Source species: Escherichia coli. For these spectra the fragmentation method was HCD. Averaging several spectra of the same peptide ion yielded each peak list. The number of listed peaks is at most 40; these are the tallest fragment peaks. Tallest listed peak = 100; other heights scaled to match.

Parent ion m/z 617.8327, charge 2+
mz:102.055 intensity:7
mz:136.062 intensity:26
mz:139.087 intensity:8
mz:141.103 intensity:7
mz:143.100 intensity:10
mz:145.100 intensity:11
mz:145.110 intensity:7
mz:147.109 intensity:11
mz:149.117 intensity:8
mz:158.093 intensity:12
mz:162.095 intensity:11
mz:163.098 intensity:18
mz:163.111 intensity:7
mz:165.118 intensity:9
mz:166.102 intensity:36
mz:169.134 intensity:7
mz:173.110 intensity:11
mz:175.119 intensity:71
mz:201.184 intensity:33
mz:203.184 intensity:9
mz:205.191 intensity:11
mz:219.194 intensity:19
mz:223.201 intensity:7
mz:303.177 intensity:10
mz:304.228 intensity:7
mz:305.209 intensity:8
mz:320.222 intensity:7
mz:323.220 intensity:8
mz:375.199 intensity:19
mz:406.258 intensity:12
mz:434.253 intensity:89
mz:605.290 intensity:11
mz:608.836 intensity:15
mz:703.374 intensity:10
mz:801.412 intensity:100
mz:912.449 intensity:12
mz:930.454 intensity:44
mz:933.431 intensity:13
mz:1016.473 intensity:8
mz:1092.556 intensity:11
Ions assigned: 175.119 [y1], 375.199 [y3], 605.290 [y5], 801.412 [y7], 434.253 [b1], 158.093 [y1-17], 406.258 [a1], 102.055 [immonium E], 305.209 [whole tag]
Assignment: [iTRAQ8plex]-EPVTEAER [99%]
Modifications: an iTRAQ 8-plex tag on the N-terminus
Calculated mass: 1233.6508 Da
Explained intensity: 45%
Bonds covered: 4 of 7
Protein: Macrodomain Ori protein (maoP, P0ADN2)
Location: 69-76
Taxon: Escherichia coli
Order not fixed by the main ion series: P2-V3, T4-E5, A6-E7